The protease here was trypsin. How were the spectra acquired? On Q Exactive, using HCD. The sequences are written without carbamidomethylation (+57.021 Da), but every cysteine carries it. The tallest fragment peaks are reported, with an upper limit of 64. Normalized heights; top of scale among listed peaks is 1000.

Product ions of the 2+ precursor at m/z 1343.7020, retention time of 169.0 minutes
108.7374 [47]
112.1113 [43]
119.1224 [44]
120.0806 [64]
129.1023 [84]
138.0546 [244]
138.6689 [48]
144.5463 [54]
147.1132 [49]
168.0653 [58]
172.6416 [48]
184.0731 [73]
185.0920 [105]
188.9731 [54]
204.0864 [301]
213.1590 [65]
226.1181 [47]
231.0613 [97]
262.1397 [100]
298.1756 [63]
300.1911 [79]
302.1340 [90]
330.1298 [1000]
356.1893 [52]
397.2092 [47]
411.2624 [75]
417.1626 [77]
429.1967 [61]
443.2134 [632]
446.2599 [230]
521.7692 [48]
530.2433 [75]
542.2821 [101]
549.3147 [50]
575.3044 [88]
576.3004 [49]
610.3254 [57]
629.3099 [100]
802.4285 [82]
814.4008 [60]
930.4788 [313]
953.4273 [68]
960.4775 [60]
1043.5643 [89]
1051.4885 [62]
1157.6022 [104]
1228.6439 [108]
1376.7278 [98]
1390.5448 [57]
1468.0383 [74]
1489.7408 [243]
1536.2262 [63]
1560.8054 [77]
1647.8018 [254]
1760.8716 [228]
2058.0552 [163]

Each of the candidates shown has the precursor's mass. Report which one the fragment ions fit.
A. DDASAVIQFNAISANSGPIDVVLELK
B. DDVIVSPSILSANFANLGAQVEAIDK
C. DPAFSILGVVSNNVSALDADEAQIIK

DDVIVSPSILSANFANLGAQVEAIDK (B).

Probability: 99%
Fragment ions: 330.1298 (b3); 443.2134 (b4); 930.4788 (y9); 1647.8018 (y16); 1489.7408 (y14); 446.2599 (y4); 2058.0552 (y20); 1228.6439 (y12); 185.0920 (int SP); 1157.6022 (y11); 542.2821 (b5); 262.1397 (y2); 629.3099 (b6); 231.0613 (b2); 302.1340 (a3); 1043.5643 (y10); 575.3044 (y5); 129.1023 (y1-H2O); 802.4285 (y7); 300.1911 (int IVS); 1560.8054 (y15); 411.2624 (int PSIL); 213.1590 (int VI); 120.0806 (immonium F); 298.1756 (int PSI); 429.1967 (int EAID); 356.1893 (int ANLG); 147.1132 (y1)